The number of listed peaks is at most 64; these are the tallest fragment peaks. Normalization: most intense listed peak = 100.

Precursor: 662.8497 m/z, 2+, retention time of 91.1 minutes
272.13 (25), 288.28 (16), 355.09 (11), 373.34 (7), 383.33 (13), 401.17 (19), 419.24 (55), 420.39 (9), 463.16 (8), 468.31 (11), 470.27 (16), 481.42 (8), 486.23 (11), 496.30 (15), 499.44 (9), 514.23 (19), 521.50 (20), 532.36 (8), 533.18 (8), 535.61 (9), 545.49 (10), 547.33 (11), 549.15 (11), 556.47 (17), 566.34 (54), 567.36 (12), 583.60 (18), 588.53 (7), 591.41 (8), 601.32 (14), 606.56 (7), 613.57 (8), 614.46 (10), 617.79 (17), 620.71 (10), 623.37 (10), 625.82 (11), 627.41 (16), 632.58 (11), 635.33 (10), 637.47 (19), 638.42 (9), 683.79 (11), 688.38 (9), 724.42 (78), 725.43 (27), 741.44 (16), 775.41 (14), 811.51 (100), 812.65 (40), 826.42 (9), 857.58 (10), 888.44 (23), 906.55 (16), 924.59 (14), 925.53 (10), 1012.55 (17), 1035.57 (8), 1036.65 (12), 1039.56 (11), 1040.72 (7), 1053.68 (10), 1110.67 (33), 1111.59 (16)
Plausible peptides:
  LTADLSSAFFPR, 0.99
PTMs: none
Precursor mass error: +1.9 ppm
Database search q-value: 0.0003
Labelled peaks: 272.13 y2, 373.34 a4, 383.33 b4-H2O, 401.17 b4, 419.24 y3, 420.39 y3 M+1, 486.23 a5, 496.30 b5-H2O, 514.23 b5, 566.34 y4, 567.36 y4 M+1, 601.32 b6, 606.56 y11(2+), 637.47 y5, 638.42 y5 M+1, 688.38 b7, 724.42 y6, 725.43 y6 M+1, 741.44 b8-H2O, 811.51 y7, 812.65 y7 M+1, 888.44 b9-H2O, 906.55 b9 or y8-H2O, 924.59 y8, 925.53 y8 M+1, 1035.57 b10-H2O, 1039.56 y9, 1040.72 y9 M+1, 1053.68 b10, 1110.67 y10, 1111.59 y10 M+1

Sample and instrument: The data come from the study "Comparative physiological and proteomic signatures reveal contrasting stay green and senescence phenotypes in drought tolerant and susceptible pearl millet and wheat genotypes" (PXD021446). Species in the dataset: Triticum aestivum and [Pennisetum] glaucum subsp. monodii. SDS/phenol protein extraction, SDS-PAGE pre-fractionation, in-gel trypsin digestion; 1 µg peptides on EASY-Spray C18 50 cm column, 90 min gradient, nESI-MS/MS on LTQ Orbitrap Elite, top-20 CID data-dependent acquisition; NSAF label-free quantification. Recorded for this sample: extract: total protein, SDS-PAGE pre-fractionated, in-gel tryptic digest. Digestion: trypsin. Instrument: LTQ Orbitrap Elite; fragmentation: CID. MS2 resolution: low (0.5 m/z tolerance).